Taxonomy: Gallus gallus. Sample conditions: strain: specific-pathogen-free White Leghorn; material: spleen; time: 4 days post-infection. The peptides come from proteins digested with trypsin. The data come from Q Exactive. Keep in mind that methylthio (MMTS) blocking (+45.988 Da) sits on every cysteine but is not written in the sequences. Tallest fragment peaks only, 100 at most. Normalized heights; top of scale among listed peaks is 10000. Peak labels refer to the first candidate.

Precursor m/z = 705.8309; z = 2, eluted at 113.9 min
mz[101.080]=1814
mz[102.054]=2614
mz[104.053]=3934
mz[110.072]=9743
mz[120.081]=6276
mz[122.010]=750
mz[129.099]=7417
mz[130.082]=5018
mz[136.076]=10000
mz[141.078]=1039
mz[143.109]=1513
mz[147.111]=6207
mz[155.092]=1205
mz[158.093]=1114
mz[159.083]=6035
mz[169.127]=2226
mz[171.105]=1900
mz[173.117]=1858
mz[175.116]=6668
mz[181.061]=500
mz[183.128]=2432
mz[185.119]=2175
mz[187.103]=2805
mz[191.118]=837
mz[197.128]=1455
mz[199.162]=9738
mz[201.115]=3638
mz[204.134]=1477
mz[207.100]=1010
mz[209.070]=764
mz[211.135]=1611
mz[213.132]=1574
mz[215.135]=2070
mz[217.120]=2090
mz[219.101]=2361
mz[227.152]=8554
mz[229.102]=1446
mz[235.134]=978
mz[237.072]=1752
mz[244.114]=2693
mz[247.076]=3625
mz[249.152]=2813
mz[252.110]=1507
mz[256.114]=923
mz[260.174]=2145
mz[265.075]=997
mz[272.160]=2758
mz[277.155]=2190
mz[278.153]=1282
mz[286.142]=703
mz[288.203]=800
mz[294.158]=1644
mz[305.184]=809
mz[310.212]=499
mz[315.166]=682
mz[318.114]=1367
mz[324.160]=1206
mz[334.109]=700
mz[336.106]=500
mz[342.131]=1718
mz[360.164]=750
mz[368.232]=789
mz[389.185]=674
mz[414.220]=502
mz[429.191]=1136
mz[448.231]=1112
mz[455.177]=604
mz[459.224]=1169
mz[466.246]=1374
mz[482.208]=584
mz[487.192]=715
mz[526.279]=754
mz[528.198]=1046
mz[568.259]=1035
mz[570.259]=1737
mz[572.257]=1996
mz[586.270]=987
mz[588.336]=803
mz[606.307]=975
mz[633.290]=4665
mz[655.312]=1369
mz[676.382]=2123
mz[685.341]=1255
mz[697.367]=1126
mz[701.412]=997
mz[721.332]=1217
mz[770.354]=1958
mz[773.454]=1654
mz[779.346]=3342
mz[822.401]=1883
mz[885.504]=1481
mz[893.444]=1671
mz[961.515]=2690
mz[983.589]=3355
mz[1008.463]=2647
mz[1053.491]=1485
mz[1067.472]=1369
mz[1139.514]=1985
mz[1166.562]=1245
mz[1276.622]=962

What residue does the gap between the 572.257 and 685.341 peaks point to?
A difference of 113.084 is observed; it matches leucine or isoleucine (L/I), residue mass 113.084.

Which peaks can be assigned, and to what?
104.053  Imm-M
110.072  Imm-H
136.076  Imm-Y
147.111  y_1
272.160  b_3
318.114  internal MDA
570.259  y_9(2+)
572.257  y_4
655.312  y_11(2+)
685.341  y_5
822.401  y_6
893.444  y_7
1008.463  y_8
1139.514  y_9

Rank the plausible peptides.
TGLMDAHLYCLK [confident]

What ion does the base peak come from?
m/z 136.076: Imm-Y, the immonium ion of tyrosine.

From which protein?
Translation initiation factor eIF2B subunit gamma (EIF2B3, A0A8V1A9P4), residues 238 to 249; it is shared, with other genes numbering 1.

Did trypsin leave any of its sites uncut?
None present.

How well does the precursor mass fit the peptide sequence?
That is an error of -2.3 ppm, since the calculated m/z is 705.8326.